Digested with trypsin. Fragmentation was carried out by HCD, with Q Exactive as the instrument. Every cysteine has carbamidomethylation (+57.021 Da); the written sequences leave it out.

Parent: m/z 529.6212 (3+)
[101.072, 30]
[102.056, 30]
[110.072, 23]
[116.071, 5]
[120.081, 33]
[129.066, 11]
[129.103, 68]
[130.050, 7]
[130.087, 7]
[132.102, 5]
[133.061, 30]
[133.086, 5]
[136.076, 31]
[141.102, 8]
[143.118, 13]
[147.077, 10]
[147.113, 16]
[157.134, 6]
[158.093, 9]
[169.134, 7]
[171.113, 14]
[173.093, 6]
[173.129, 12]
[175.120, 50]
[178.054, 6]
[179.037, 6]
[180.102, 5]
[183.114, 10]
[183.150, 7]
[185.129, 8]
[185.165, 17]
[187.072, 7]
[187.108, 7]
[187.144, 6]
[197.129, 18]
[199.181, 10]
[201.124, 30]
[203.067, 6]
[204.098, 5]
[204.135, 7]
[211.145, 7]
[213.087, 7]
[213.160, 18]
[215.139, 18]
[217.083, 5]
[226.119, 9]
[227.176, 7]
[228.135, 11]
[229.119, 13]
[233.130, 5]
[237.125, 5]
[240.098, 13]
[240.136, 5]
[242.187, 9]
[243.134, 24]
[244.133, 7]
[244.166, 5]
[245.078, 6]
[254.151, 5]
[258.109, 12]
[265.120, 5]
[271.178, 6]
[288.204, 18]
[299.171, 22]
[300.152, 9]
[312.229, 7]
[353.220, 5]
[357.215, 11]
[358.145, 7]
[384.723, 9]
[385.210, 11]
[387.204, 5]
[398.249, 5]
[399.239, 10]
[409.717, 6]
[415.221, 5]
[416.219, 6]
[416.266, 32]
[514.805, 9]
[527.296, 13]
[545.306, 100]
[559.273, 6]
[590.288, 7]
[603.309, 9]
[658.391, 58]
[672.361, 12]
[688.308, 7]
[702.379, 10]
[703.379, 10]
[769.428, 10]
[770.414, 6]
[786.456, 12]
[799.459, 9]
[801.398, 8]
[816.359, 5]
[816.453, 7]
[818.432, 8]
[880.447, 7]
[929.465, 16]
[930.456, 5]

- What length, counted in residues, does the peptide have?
  Number of residues: 13.

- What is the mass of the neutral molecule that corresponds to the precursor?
  From (m/z − 1.00728) × 3 we get 1585.842 Da.

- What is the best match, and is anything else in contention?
  IKDLSDEQIEQLR, 98%

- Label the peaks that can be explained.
    101.072 Q immonium
  102.056 E immonium
  158.093 y1-17
  175.120 y1
  242.187 b2
  271.178 y2-17
  288.204 y2
  357.215 b3
  384.723 y6-18^2+
  385.210 y6-17^2+
  398.249 y3-18
  399.239 y3-17
  416.266 y3
  527.296 y4-18
  545.306 y4
  559.273 y9^2+
  658.391 y5
  672.361 b6
  769.428 y6-17
  786.456 y6
  801.398 b7
  929.465 b8

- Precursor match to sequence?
  Taking 529.6177 as the calculated m/z, the error equals +6.7 ppm.

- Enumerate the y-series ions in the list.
  y1, y2, y3, y4, y5, y6 and y9.

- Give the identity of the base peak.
  The identity of the m/z 545.306 peak is y4: the last 4 residues (EQLR), charge 1+.